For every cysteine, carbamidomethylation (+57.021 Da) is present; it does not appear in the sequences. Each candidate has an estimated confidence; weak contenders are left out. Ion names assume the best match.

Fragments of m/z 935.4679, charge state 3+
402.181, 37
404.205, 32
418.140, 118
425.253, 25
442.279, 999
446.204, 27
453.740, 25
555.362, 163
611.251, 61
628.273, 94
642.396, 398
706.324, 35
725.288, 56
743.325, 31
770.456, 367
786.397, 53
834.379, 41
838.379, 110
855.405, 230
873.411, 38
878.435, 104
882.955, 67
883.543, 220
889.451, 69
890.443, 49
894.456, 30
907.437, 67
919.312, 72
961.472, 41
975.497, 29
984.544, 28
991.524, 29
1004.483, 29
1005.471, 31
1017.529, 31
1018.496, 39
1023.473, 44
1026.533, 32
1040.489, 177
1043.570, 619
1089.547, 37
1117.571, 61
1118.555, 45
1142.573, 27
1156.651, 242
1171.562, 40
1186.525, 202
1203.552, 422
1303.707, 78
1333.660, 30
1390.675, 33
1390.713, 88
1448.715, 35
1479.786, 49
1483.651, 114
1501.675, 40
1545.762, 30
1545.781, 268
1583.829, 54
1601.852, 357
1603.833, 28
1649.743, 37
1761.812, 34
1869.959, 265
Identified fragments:
| m/z | ion |
|---|---|
| 442.279 | y4 |
| 1043.570 | y9 |
| 1203.552 | b11 |
| 642.396 | y6 |
| 770.456 | y7 |
| 1601.852 | y14 |
| 1156.651 | y10 |
| 855.405 | b8 |
| 883.543 | y8 |
| 1186.525 | b11-NH3 |
| 1040.489 | b10 |
| 555.362 | y5 |
| 418.140 | b4 |
| 1483.651 | b14-H2O |
| 838.379 | b8-NH3 |
| 628.273 | b6 |
| 1303.707 | y11 |
| 882.955 | y15++ |
| 611.251 | b6-NH3 |
| 725.288 | b7-NH3 |
| 1583.829 | y14-H2O |
| 1023.473 | b10-NH3 |
| 1501.675 | b14 |
| 402.181 | int CLQ |
| 1761.812 | b16 |
| 1026.533 | y9-NH3 |
| 975.497 | y17++ |
| 446.204 | int GQYP |
| 425.253 | y4-NH3 |
Sequence: MDGNPINLGQYPNSFICLQSLPIGR (firm, 99%)
Modified residues: only the fixed ones | Theoretical neutral mass: 2803.3786 Da | Bond coverage: 13 of 24 | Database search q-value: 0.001 | From protein: Mimecan (ogna, Q5BLC1) | Taxon: Danio rerio

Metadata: Organism of origin: Danio rerio. The study asks how Notch signaling affects bone regeneration after mandibular injury in zebrafish, using pharmacological Notch inhibition and conditional transgenic Notch stimulation. Proteomics of the regenerating mandible tissue was used to examine how Notch shapes the metabolic landscape of the callus. Sample details: material: regenerating mandible tissue. Digestion was done with trypsin. Mass spectrometer used: Q Exactive HF. These are deconvoluted peaks, so an ion of higher charge, the precursor included, can appear at its 1+ m/z.